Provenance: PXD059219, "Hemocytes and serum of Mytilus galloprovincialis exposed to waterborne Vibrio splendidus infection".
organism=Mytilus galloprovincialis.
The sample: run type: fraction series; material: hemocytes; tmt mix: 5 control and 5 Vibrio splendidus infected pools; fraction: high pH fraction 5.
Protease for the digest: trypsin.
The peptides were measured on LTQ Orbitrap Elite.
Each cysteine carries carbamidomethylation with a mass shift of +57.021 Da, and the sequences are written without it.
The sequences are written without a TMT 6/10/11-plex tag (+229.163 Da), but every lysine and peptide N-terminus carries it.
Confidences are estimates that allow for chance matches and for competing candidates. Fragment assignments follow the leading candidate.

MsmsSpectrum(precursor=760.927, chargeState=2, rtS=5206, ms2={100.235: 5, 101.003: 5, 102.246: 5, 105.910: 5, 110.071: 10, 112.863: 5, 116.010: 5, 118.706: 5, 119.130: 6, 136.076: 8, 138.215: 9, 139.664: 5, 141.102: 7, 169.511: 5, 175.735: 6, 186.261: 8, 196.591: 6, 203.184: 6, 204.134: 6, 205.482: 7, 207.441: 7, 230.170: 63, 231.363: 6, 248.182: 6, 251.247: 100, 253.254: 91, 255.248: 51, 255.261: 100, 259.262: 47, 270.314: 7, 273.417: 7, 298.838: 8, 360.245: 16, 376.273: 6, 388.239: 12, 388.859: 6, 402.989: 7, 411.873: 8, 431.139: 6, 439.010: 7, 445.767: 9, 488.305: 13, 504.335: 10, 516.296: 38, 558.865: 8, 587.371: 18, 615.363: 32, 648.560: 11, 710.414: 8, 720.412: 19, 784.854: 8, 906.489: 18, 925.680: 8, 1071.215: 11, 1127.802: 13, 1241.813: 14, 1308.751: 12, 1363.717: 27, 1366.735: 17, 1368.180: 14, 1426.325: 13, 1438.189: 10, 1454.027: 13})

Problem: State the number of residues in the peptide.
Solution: 10 residues long.

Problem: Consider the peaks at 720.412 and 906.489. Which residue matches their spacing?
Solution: Subtraction gives 186.077, which matches the residue mass of tryptophan (W) (186.079).

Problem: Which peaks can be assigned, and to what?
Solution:
y1 376.273
y3 504.335
y5 720.412
y6 906.489
b2 388.239
b3 516.296
b4 615.363
a2 360.245
a3 488.305
a4 587.371
tag ion 230.170

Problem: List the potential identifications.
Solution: GTQVWSEGAK
Estimated probability: 0.99